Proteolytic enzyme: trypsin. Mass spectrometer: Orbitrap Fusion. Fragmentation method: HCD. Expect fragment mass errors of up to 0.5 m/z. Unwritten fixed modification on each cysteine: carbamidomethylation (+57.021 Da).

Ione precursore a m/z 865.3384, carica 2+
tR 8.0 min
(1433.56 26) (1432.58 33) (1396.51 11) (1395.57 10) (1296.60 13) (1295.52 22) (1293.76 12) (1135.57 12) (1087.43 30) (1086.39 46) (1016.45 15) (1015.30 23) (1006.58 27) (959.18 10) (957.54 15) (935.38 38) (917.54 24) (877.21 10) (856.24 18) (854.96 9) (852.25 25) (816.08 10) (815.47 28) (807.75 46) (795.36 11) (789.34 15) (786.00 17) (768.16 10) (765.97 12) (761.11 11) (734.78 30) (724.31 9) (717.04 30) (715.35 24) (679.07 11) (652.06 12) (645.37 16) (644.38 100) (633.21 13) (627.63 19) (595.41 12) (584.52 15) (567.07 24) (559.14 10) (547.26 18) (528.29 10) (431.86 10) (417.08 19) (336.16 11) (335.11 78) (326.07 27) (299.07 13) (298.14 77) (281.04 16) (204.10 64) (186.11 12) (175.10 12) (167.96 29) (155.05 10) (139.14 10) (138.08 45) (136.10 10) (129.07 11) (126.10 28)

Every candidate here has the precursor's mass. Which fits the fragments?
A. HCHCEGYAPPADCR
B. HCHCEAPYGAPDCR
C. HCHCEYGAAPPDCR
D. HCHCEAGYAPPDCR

The answer is D. Totals of matched b and y ions: 14 for A, 15 for B, 17 for C and 19 for D.

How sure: 99%
Peak labels: {"y5": 644.38, "y2": 335.11, "b2": 298.14, "b9": 1086.39, "y8": 935.38, "y12": 1432.58, "b9 13C": 1087.43, "y12(2+)": 717.04, "y9": 1006.58, "y12 13C": 1433.56, "b7": 852.25, "y6": 715.35, "b8": 1015.30, "y11": 1295.52, "b3-H2O": 417.08, "precursor-H2O(2+)": 856.24, "y4": 547.26, "y5 13C": 645.37, "b8 13C": 1016.45, "y11 13C": 1296.60, "y10": 1135.57, "y1": 175.10, "b6": 795.36, "b12 13C": 1396.51, "b12": 1395.57, "Y immonium": 136.10, "b5": 724.31}